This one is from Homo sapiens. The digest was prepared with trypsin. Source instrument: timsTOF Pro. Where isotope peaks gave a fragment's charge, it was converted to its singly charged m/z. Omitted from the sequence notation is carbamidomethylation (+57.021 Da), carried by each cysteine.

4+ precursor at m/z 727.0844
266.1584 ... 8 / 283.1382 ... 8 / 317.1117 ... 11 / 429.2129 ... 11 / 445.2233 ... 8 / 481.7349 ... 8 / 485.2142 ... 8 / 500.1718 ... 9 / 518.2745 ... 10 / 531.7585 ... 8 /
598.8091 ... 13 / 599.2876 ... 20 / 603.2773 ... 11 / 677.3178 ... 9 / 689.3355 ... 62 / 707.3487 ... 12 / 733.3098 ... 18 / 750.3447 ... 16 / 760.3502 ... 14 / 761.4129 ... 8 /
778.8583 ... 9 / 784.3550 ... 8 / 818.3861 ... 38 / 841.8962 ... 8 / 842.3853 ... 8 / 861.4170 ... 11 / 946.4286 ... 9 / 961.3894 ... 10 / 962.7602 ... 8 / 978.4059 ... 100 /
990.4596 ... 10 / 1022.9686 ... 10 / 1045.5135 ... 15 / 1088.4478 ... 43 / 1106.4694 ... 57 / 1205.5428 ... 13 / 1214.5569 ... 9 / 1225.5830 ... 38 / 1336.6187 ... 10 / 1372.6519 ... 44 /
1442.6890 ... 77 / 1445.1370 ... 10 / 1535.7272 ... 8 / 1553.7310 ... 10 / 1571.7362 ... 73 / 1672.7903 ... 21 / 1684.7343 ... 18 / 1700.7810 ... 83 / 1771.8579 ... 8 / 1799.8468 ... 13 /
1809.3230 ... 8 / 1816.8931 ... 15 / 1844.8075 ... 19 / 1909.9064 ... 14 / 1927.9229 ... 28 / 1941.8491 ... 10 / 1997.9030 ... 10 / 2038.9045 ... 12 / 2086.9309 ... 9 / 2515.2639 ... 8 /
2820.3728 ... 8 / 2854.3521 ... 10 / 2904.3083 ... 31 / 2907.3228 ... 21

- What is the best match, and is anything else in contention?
  KCGVCQKTVYFAEEVQCEGNSFHK, very high

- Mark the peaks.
  518.2745,y4
689.3355,y6
818.3861,y7
978.4059,y8
1106.4694,y9
1205.5428,y10
603.2773,y10++
1844.8075,y15
1022.9686,y17++
445.2233,b4
733.3098,b6
861.4170,b7
481.7349,b8++
1442.6890,b12
1571.7362,b13
1700.7810,b14
1799.8468,b15
1927.9229,b16
961.3894,y8-NH3
1088.4478,y9-H2O
677.3178,b11-H2O++
1553.7310,b13-H2O
841.8962,b14-H2O++
842.3853,b14-NH3++
1909.9064,b16-H2O
1672.7903,a14
1771.8579,a15

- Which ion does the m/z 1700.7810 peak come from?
  At m/z 1700.7810: b14, corresponding to the first 14 residues (KCGVCQKTVYFAEE), charge 1+.

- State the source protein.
  Cysteine and glycine-rich protein 1 (CSRP1, P21291), residues 9 to 32.